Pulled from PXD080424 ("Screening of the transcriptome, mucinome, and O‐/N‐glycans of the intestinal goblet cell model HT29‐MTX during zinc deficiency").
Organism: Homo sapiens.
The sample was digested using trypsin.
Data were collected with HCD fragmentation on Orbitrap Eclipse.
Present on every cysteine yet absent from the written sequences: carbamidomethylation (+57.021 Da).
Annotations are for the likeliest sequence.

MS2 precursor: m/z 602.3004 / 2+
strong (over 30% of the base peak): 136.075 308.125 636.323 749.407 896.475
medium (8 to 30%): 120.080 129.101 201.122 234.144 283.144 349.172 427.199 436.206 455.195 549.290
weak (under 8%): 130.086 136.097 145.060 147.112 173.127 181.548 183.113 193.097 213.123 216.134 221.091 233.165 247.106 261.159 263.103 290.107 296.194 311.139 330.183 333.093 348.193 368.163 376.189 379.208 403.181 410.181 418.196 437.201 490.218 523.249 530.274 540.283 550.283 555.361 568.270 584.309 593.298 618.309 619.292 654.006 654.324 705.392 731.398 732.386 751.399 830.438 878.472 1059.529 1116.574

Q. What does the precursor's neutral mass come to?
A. 1202.586 Da, i.e. (m/z − 1.00728) × 2.

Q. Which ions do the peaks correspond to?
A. 147.112 y(1), 234.144 y(2), 349.172 y(3), 436.206 y(4), 549.290 y(5), 636.323 y(6), 749.407 y(7), 896.475 y(8), 1059.529 y(9), 530.274 y(9)++, 1116.574 y(10), 145.060 b(2), 308.125 b(3), 455.195 b(4), 568.270 b(5), 129.101 y(1)-H2O, 130.086 y(1)-NH3, 216.134 y(2)-H2O, 418.196 y(4)-H2O, 618.309 y(6)-H2O, 619.292 y(6)-NH3, 731.398 y(7)-H2O, 732.386 y(7)-NH3, 878.472 y(8)-H2O, 427.199 a(4), 540.283 a(5), 593.298 p-H2O++, 173.127 internal LS-CO, 183.113 internal LS-H2O, 193.097 internal GY-CO, 201.122 internal LS, 221.091 internal GY, 233.165 internal FL-CO, 261.159 internal FL, 283.144 internal YF-CO, 311.139 internal YF, 330.183 internal FLS-H2O, 348.193 internal FLS, 368.163 internal GYF, 403.181 internal SISD, 120.080 F immonium, 136.075 Y immonium

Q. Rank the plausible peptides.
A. SGYFLSISDSK - 99%